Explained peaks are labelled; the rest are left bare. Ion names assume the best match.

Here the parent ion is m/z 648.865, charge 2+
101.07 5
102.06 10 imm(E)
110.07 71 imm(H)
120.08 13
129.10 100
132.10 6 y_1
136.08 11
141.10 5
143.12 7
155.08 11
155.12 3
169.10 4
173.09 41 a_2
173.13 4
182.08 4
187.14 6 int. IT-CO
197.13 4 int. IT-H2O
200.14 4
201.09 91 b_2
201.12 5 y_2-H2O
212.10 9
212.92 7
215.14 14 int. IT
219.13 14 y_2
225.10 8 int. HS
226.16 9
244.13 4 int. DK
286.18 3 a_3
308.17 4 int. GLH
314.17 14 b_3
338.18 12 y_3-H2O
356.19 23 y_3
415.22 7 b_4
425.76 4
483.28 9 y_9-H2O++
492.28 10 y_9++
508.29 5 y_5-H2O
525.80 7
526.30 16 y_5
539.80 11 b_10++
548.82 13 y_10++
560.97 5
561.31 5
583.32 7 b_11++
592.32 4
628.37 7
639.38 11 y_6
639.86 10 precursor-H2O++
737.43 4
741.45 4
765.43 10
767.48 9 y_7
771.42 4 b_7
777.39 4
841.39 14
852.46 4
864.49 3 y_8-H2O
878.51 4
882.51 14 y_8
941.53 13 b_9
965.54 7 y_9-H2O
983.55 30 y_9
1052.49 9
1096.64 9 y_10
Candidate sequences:
#1 AEITDKLGLHSL, 99%
Molecular formula: C57H97N15O19 | Theoretical neutral mass: 1295.7085 Da | Backbone bonds with an ion: 9 of 11

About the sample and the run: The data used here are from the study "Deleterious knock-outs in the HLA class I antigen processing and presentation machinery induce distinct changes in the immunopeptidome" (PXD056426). organism=Homo sapiens. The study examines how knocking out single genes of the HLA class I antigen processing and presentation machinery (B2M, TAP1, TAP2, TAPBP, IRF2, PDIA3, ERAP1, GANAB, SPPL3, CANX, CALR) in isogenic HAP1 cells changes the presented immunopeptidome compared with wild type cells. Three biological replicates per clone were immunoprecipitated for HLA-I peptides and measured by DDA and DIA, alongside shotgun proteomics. Conditions of this sample: strain: HAP1; material: cultured cells; extract: HLA class I immunopeptides (W6/32 immunoprecipitation). The peptides were measured without protease digestion. Fragmentation was carried out by HCD, with Q Exactive HF as the instrument.